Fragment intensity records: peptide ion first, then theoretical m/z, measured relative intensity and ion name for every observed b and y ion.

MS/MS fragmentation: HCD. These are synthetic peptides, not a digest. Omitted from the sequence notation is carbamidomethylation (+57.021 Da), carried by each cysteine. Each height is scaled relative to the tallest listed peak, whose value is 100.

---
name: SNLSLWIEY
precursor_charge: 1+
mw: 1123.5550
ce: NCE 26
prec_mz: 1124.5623
productMz: [182.081,202.082,311.124,315.166,402.198,424.208,515.282,610.287,701.362,723.371,810.403,814.446,923.487,943.488]
intensity: [1,6,13,14,15,6,35,33,100,6,2,70,1,29]
annotation: ["y1","b2","y2","b3","b4","y3","b5","y4","b6","y5","y6","b7","y7","b8"]

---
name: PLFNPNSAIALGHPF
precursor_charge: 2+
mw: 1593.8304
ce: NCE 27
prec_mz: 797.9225
productMz: [166.086,211.144,263.139,358.213,400.198,457.219,472.255,562.298,569.308,570.303,619.320,641.341,666.857,683.351,692.854,715.383,749.396,754.425,825.462,841.420,912.494,954.504,1025.542,1026.537,1123.589,1138.625,1195.647,1237.632,1332.706,1384.701]
intensity: [4,57,52,32,8,19,58,31,3,16,8,25,33,2,2,4,5,12,11,4,10,9,7,13,100,5,11,29,15,29]
annotation: ["y1","b2","y2","b3","y3","y4","b4","y11++","b5","y5","y12++","y6","b13++","b6","y13++","b14++","y14++","y7","y8","b8","y9","b9","b10","y10","y11","b11","b12","y12","b13","y13"]

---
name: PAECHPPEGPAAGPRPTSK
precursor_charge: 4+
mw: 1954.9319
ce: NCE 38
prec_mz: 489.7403
productMz: [147.113,169.097,234.145,298.140,371.714,407.233,422.226,432.245,442.751,454.577,458.170,459.692,488.203,491.277,519.788,584.309,595.229,620.300,632.836,681.362,685.399,742.421,813.458,884.495,975.399,981.548,1038.569,1167.612,1264.664]
intensity: [39,34,11,16,4,21,21,10,3,22,15,5,22,8,31,15,37,11,46,100,21,41,31,15,6,10,21,9,6]
annotation: ["y1","b2","y2","b3","y7++","y8++","y13+++","y4","y9++","y14+++","b4","b8++","b9++","y10++","y11++","y12++","b5","y18+++","y13++","y14++","y6","y7","y8","y9","b9","y10","y11","y12","y13"]

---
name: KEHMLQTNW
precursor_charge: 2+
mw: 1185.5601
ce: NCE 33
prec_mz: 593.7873
productMz: [205.097,258.145,319.140,320.168,384.197,395.204,420.188,434.721,465.219,491.742,526.244,548.246,639.328,661.330,767.387,868.435,929.430,982.477,1058.472]
intensity: [100,18,59,6,28,53,19,31,4,31,75,9,90,2,75,51,8,70,2]
annotation: ["y1","b2","y2","b5++","b6++","b3","y3","b7++","y7++","b8++","b4","y4","b5","y5","b6","b7","y7","b8","y8"]

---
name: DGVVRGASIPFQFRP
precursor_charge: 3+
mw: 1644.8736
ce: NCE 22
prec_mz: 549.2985
productMz: [116.071,173.056,272.124,272.172,274.153,328.180,347.687,371.696,396.214,419.240,428.238,452.756,476.764,527.294,547.299,614.328,638.352,655.352,687.886,694.367,737.420,742.384,765.912,791.420,855.468,904.504,991.536,1099.589]
intensity: [2,1,2,1,1,1,1,4,100,9,3,2,3,1,8,1,1,1,4,6,1,14,3,32,33,1,1,1]
annotation: ["y1","b2","b3","y2","y4++","b7++","y5++","b8++","y6++","y3","b9++","y7++","b10++","b5","y4","b12++","y11++","b7","y12++","y5","y13++","b8","b14++","y6","b9","y7","y8","b11"]

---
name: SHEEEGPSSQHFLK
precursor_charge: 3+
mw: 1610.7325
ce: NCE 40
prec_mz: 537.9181
productMz: [147.113,204.136,225.098,260.197,354.141,407.265,472.253,483.183,500.764,544.324,603.245,612.226,669.247,759.415,846.447,943.500]
intensity: [78,11,100,17,39,19,15,28,7,18,6,9,40,19,24,9]
annotation: ["y1","y3++","b2","y2","b3","y3","y8++","b4","y9++","y4","b11++","b5","b6","y6","y7","y8"]

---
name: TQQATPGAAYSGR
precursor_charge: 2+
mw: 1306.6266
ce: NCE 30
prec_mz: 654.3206
productMz: [175.119,230.114,232.140,319.172,358.172,389.696,429.209,440.220,482.236,530.257,539.767,553.273,627.310,755.368,778.384,826.405,879.432,950.469,1078.528]
intensity: [3,37,2,2,18,4,13,1,4,12,3,5,3,3,100,2,29,28,29]
annotation: ["y1","b2","y2","y3","b3","y8++","b4","y9++","y4","b5","y11++","y5","b6","b8","y8","b9","y9","y10","y11"]